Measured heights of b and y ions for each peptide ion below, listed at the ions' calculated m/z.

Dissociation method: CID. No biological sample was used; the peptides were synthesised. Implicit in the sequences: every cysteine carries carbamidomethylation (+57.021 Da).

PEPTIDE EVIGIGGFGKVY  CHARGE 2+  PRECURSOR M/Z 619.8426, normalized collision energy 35
182.081 18 y1
229.118 6 b2
281.150 22 y2
342.202 5 b3
399.224 13 b4
409.245 5 y3
420.734 1 y8^2
449.245 1 y9^2
466.266 27 y4
479.771 22 b10^2
505.787 31 y10^2
512.308 39 b5
529.306 66 b11^2
555.321 1 y11^2
569.329 6 b6
613.334 4 y5
626.351 1 b7
670.356 16 y6
727.377 89 y7
773.419 10 b8
830.441 7 b9
840.461 7 y8
897.483 30 y9
958.536 66 b10
1010.567 15 y10
1057.604 100 b11
1109.635 1 y11

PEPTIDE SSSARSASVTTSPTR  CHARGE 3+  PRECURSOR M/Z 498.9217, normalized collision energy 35
175.071 7 b2
175.119 7 y1
187.113 2 y3^2
230.629 2 y4^2
245.124 1 b5^2
262.103 1 b3
276.167 2 y2
281.153 6 y5^2
288.640 1 b6^2
324.159 4 b7^2
331.677 31 y6^2
333.140 1 b4
367.675 3 b8^2
373.219 65 y3
381.211 7 y7^2
417.209 45 b9^2
424.727 5 y8^2
460.246 77 y9^2
460.251 77 y4
467.733 53 b10^2
489.242 7 b5
503.762 1 y10^2
518.257 21 b11^2
561.299 100 y5
561.773 100 b12^2
576.274 2 b6
581.812 4 y11^2
610.299 1 b13^2
617.331 5 y12^2
647.311 12 b7
660.823 47 b14^2
660.847 47 y13^2
662.347 81 y6
704.363 2 y14^2
734.343 11 b8
761.415 3 y7
833.411 31 b9
848.447 3 y8
919.484 1 y9
934.459 6 b10
1006.516 1 y10
1035.506 1 b11
1122.539 1 b12

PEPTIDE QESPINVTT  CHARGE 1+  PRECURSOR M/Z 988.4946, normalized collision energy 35
320.182 1 y3
345.140 2 b3
434.225 3 y4
442.193 1 b4
547.309 1 y5
555.277 10 b5
644.361 71 y6
669.320 12 b6
731.393 49 y7
768.389 100 b7
860.436 1 y8
869.436 67 b8

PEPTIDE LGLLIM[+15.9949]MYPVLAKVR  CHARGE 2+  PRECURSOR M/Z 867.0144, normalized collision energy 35
274.187 2 y2
284.197 8 b3
397.281 13 b4
402.282 6 y3
473.298 9 y8^2
473.319 9 y4
510.365 7 b5
538.818 1 y9^2
586.404 8 y5
612.336 15 y10^2
657.400 4 b6
668.878 12 y11^2
685.472 3 y6
725.420 22 y12^2
730.424 1 b13^2
782.525 100 y7
788.441 7 b7
810.472 7 y14^2
945.588 56 y8
951.504 10 b8
1048.557 1 b9
1076.629 46 y9
1147.625 3 b10
1223.664 54 y10
1260.709 2 b11
1331.747 2 b12
1336.748 16 y11
1449.832 1 y12
1459.842 1 b13
1558.910 7 b14
1562.916 1 y13

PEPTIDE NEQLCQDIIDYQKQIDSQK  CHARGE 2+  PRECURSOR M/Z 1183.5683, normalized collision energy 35
362.203 14 y3
372.151 6 b3
477.230 14 y4
485.235 11 b4
569.299 1 y9^2
590.314 11 y5
626.812 1 y10^2
645.266 8 b5
683.354 3 y11^2
718.373 15 y6
773.325 3 b6
797.410 1 y13^2
846.468 25 y7
861.439 1 y14^2
888.352 17 b7
941.454 16 y15^2
945.457 1 b15^2
974.527 15 y8
997.996 22 y16^2
1001.436 14 b8
1002.970 8 b16^2
1046.486 2 b17^2
1062.026 17 y17^2
1114.520 13 b9
1126.547 8 y18^2
1137.590 100 y9
1229.547 14 b10
1252.617 66 y10
1365.701 45 y11
1392.610 7 b11
1478.785 38 y12
1520.669 9 b12
1593.812 20 y13
1648.764 3 b13
1721.870 6 y14
1776.822 8 b14
1881.901 12 y15
1889.906 13 b15
1994.985 3 y16

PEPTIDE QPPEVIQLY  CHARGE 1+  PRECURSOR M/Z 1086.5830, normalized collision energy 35
323.171 1 b3
423.224 19 y3
452.214 2 b4
536.308 25 y4
551.282 6 b5
635.376 4 y5
664.366 32 b6
764.419 1 y6
792.425 24 b7
861.472 52 y7
905.509 100 b8
958.524 21 y8

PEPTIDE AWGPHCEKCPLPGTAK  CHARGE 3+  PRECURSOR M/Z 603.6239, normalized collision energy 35
218.150 1 y2
237.140 1 y5^2
258.124 10 b2
275.132 1 b5^2
315.145 2 b3
319.198 1 y3
342.208 6 y7^2
355.147 1 b6^2
376.219 1 y4
412.198 1 b4
422.223 16 y8^2
473.272 17 y5
483.716 3 b8^2
486.271 4 y9^2
549.257 4 b5
550.792 3 y10^2
563.732 61 b9^2
586.356 22 y6
630.807 7 y11^2
668.800 13 b11^2
683.409 49 y7
699.337 7 y12^2
709.287 5 b6
717.326 1 b12^2
745.837 1 b13^2
747.863 18 y13^2
776.374 100 y14^2
796.361 1 b14^2
831.879 12 b15^2
838.330 4 b7
843.439 8 y8
869.414 4 y15^2
966.425 8 b8
971.534 2 y9
1126.456 1 b9
1260.608 1 y11
1336.593 1 b11

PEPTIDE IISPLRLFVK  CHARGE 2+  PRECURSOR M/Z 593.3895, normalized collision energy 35
227.175 9 b2
246.181 4 y2
314.207 5 b3
388.263 1 y6^2
393.250 3 y3
397.268 1 b7^2
411.260 1 b4
436.789 21 y7^2
480.305 100 y8^2
506.334 3 y4
520.337 1 b9^2
524.344 1 b5
536.847 21 y9^2
662.435 2 y5
680.445 3 b6
775.519 2 y6
793.529 3 b7
872.572 28 y7
940.598 13 b8
959.604 70 y8
1039.666 27 b9
1072.688 3 y9

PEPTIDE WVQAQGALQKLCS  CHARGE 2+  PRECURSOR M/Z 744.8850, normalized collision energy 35
266.081 35 y2
286.155 8 b2
379.165 10 y3
410.223 1 y7^2
414.214 18 b3
485.251 17 b4
507.260 47 y4
538.282 3 y10^2
555.806 7 b10^2
602.311 28 y11^2
612.348 34 b11^2
613.309 43 b5
635.318 30 y5
651.845 4 y12^2
670.331 13 b6
692.364 96 b12^2
748.402 1 y6
819.439 12 y7
854.452 25 b8
876.461 53 y8
982.510 37 b9
1004.519 17 y9
1075.556 32 y10
1110.605 23 b10
1203.615 18 y11
1223.690 100 b11
1302.683 1 y12
1383.720 1 b12